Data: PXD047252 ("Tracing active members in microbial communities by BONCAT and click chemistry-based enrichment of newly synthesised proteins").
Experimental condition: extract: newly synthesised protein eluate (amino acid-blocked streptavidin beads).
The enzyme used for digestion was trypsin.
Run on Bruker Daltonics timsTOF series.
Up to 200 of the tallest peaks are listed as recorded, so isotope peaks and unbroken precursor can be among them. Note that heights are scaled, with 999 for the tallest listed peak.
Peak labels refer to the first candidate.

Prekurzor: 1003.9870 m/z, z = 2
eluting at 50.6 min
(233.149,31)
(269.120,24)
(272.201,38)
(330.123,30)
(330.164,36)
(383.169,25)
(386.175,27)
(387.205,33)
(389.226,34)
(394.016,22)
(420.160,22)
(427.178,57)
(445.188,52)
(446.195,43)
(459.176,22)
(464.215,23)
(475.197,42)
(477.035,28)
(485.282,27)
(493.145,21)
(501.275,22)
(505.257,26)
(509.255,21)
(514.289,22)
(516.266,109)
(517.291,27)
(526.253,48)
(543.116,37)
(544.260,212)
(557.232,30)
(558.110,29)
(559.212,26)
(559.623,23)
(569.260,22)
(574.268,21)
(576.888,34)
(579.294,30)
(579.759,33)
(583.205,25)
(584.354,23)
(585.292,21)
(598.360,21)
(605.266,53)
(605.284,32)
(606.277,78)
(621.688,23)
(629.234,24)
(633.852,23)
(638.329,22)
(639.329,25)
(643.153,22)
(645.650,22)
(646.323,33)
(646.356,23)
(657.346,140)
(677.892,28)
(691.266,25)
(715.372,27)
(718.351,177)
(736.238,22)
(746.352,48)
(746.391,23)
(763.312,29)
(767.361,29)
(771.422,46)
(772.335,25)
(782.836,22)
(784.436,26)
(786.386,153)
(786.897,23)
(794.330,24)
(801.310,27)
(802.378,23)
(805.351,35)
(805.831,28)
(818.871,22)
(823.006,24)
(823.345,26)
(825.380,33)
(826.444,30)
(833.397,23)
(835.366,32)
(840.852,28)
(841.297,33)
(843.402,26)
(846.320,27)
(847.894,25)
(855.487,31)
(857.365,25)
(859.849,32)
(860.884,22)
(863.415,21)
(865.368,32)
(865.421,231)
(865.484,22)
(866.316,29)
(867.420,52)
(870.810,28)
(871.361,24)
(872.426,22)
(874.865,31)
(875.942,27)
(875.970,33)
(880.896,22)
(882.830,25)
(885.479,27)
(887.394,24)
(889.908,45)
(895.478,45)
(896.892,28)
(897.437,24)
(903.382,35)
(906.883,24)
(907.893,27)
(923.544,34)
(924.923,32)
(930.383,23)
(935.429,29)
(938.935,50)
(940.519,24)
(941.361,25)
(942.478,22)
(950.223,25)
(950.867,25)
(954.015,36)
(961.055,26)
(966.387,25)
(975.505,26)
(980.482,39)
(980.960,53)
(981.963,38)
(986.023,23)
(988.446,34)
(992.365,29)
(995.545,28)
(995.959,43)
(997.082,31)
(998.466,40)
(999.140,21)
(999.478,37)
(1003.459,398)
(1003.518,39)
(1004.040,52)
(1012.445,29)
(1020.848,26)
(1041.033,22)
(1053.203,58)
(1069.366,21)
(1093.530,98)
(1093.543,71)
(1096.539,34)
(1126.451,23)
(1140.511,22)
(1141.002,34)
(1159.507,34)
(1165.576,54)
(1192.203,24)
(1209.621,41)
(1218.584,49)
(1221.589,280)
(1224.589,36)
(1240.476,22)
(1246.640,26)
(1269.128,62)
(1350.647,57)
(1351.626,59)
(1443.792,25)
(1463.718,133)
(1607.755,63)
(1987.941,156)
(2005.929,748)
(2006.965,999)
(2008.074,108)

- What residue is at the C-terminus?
  K = lysine.

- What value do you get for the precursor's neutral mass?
  Evaluating 2 × (m/z − 1.00728) gives 2005.959 Da.

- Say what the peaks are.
  330.164 -> b3, 427.178 -> b4-H2O, 445.188 -> b4, 516.266 -> a5, 526.253 -> b5-H2O, 544.260 -> b5, 574.268 -> y11-NH3^2, 605.266 -> y6, 639.329 -> b6-H2O, 657.346 -> b6, 718.351 -> y7, 786.386 -> b7, 843.402 -> b8, 865.421 -> y8, 1093.530 -> y10, 1221.589 -> y12, 1350.647 -> y13, 1463.718 -> y14, 2006.965 -> p

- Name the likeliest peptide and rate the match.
  TLDDVIEGADIFLGC[Carbamidomethyl]SGPK
Certainty: confident

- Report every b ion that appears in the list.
  b3, b4, b5, b6, b7 and b8.

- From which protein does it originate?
  NADP-dependent malic enzyme (maeB, P76558, Escherichia coli), residues 249 to 267.

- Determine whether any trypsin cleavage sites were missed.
  None present.